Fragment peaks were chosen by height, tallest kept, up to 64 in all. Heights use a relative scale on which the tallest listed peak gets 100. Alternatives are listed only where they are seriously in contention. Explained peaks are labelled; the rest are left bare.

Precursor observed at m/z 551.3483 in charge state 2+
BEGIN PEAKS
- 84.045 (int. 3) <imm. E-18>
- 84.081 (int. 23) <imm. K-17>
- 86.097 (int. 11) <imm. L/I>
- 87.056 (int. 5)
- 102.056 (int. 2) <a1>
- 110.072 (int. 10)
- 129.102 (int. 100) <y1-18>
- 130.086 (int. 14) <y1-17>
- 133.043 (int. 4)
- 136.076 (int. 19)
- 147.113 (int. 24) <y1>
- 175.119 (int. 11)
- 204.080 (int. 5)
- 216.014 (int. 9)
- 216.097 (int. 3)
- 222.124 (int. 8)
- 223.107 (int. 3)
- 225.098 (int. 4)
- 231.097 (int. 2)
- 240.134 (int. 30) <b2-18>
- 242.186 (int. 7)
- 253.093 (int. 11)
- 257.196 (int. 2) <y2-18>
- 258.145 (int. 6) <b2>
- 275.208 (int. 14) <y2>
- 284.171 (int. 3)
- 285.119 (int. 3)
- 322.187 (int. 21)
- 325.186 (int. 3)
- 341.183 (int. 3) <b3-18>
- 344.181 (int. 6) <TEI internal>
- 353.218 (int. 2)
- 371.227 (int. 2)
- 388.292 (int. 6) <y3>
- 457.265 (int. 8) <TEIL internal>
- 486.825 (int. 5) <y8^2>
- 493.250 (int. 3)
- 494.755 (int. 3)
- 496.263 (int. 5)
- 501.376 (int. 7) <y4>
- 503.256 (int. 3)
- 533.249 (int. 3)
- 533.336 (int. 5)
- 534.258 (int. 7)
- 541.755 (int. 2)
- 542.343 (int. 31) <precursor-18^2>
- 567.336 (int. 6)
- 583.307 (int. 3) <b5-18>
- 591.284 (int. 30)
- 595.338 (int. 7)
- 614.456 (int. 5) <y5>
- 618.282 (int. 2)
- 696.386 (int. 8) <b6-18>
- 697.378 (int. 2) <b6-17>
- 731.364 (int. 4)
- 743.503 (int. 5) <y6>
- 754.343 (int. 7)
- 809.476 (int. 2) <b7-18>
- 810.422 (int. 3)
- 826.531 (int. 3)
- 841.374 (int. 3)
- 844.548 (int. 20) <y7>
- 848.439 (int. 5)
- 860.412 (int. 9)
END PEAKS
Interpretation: EKTEILIKK [0.99]
Error: +1.4 ppm; Matched intensity: 58%; Bonds covered: 8 of 8; Measured neutral mass: 1100.682 Da; Order not shown by the fragments: none

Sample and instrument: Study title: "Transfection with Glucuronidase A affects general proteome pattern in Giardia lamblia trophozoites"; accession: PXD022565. The sample derives from Giardia duodenalis assemblage B. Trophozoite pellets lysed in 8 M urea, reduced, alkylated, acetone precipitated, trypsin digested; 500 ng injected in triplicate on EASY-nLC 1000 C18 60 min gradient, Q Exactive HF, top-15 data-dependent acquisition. The sample: strain: WBC6; material: trophozoites; genotype: wild type (untransfected); medium: modified TYI-S-33. Digested with trypsin. MS/MS on Q Exactive HF, fragmentation by HCD.